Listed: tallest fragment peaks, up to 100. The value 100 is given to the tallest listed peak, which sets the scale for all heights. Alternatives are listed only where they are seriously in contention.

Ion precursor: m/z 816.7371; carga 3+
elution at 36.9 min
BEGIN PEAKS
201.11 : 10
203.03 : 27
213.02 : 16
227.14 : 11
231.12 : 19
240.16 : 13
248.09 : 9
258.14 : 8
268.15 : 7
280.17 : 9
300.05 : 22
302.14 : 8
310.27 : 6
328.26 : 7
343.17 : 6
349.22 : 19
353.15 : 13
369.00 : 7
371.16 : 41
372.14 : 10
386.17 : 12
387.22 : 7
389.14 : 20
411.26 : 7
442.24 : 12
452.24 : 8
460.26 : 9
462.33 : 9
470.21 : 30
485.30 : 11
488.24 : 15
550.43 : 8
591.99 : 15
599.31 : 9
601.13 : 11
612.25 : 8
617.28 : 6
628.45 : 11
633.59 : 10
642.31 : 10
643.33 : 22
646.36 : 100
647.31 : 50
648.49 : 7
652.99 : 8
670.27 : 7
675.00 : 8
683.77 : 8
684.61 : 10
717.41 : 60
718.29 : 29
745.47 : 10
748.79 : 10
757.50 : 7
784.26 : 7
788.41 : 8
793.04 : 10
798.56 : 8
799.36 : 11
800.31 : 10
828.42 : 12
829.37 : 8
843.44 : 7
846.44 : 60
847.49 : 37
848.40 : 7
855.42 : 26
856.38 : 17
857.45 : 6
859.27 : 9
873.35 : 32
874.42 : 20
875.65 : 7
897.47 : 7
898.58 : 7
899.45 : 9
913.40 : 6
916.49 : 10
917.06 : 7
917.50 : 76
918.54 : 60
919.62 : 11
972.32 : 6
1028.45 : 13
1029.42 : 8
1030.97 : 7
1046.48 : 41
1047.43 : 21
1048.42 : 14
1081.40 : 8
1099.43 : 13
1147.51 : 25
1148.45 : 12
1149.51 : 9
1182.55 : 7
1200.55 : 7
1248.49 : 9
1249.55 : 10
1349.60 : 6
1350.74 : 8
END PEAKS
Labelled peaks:
| m/z | ion |
|---|---|
| 248.09 | y2 +TK |
| 349.22 | y3 +T |
| 462.33 | y4 +L |
| 646.36 | y6 +PS |
| 717.41 | y7 +A |
| 846.44 | y8 +E |
| 917.50 | y9 +A |
| 1046.48 | y10 +E |
| 1147.51 | y11 +T |
| 1248.49 | y12 +T |
| 1349.60 | y13 +T |
| 788.41 | y15++ +PE |
| 916.49 | y17++ +KQ |
| 1030.97 | y19++ +VE |
| 231.12 | b2 +ET |
| 389.14 | b4 +SA |
| 488.24 | b5 +V |
| 617.28 | b6 +E |
| 745.47 | b7 +K |
| 873.35 | b8 +Q |
| 1099.43 | b10 +PE |
| 550.43 | b10++ |
| 1200.55 | b11 +T |
| 828.42 | y8-H2O |
| 899.45 | y9-H2O |
| 843.44 | y16-H2O++ |
| 213.02 | b2-H2O |
| 371.16 | b4-H2O |
| 470.21 | b5-H2O |
| 599.31 | b6-H2O |
| 855.42 | b8-H2O |
| 1182.55 | b11-H2O |
| 591.99 | b11-H2O++ |
| 642.31 | b12-H2O++ |
| 757.50 | b14-H2O++ |
| 793.04 | b15-H2O++ |
| 203.03 | a2 |
| 460.26 | a5 |
| 372.14 | b4-H2O 13C |
| 647.31 | y6 13C |
| 718.29 | y7 13C |
| 847.49 | y8 13C |
| 874.42 | b8 13C |
| 1047.43 | y10 13C |
| 1148.45 | y11 13C |
Best hit: ETSAVEKQPETTTEAEAPSLTTK
Chance of being right: 99%
Also possible: none
Mods: none | Chemical formula: C102H170N26O43 | Precursor mass error: -0.8 ppm | Intensity explained: 63% | Bonds covered: 17 of 22 | Observed mass: 2447.189 Da

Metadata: This one is from Arabidopsis thaliana. Experimental condition: genotype: DCS5 overexpression (YFP tag); treatment: immunoprecipitation bait DCS5 (YFP tag). The protease used was trypsin. Fragmentation was carried out by HCD, with Orbitrap Fusion as the instrument. MS2 resolution: low (0.5 m/z tolerance).